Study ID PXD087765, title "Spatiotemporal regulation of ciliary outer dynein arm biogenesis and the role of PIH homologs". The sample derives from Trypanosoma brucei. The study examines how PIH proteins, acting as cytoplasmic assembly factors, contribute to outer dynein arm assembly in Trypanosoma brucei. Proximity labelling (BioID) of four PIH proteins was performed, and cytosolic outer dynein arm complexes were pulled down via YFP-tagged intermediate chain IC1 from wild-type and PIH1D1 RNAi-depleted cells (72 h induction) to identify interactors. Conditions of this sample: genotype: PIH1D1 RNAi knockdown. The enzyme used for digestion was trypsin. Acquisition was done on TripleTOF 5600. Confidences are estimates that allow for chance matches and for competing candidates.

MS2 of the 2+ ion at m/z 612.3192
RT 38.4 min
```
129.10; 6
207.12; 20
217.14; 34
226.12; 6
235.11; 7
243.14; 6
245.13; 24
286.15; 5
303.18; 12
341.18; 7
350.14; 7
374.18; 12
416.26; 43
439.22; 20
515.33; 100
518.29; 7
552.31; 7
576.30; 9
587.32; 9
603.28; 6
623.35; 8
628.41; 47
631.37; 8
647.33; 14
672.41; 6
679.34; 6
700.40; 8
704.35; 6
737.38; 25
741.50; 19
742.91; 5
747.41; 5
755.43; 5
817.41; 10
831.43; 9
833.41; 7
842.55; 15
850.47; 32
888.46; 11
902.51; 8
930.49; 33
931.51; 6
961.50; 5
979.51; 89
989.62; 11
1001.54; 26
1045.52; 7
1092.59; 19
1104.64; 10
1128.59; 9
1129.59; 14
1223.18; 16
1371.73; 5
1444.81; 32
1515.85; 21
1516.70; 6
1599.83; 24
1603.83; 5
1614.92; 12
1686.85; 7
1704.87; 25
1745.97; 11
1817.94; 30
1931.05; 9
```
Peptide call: MLELNAIYEK, 0.99
Modified residues: none; Chemical formula: C55H90N12O17S; Monoisotopic mass: 1222.6268 Da; Explained intensity: 30%; Organism: Trypanosoma brucei; Observed mass: 1222.624 Da
Explained peaks:
129.10 y1-H2O
217.14 a2
245.13 b2
374.18 b3
439.22 y3
552.31 y4
623.35 y5
737.38 y6
850.47 y7
930.49 b8-H2O
961.50 y8-H2O
979.51 y8
1092.59 y9